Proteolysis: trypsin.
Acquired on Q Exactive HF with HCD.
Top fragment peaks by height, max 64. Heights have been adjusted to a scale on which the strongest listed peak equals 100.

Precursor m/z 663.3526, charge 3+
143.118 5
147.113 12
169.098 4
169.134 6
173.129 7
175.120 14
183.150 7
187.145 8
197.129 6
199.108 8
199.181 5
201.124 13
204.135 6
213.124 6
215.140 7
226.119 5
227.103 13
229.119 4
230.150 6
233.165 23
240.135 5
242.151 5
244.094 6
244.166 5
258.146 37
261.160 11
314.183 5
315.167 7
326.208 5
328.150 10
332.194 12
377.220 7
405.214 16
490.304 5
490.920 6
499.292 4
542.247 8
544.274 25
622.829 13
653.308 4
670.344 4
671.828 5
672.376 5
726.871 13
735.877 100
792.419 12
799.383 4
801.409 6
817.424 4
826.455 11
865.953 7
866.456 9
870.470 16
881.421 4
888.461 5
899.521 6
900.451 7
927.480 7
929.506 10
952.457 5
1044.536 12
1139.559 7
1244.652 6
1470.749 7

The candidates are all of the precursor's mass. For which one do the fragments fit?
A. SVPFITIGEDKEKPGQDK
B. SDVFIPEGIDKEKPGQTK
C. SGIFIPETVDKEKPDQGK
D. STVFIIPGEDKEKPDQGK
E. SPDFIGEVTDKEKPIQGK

Answer C: SGIFIPETVDKEKPDQGK. Tally of matched b and y ions: 6 for A, 1 for B, 16 for C, 8 for D and 3 for E.

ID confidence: confident
Marked peaks:
147.113,y1
204.135,y2
332.194,y3
544.274,y5
672.376,y6
801.409,y7
929.506,y8
1044.536,y9
1244.652,y11
622.829,y11^2+
1470.749,y13
735.877,y13^2+
792.419,y14^2+
865.953,y15^2+
258.146,b3
405.214,b4
314.183,y3-H2O
315.167,y3-NH3
726.871,y13-H2O^2+
240.135,b3-H2O
230.150,a3
377.220,a4
173.129,TV-CO internal
199.108,PE-CO internal
201.124,TV internal
227.103,PE internal
233.165,IF-CO internal
244.094,DQ internal
261.160,IF internal
328.150,PET internal
542.247,PETVD internal
670.344,PETVDK internal
866.456,y15^2+ isotope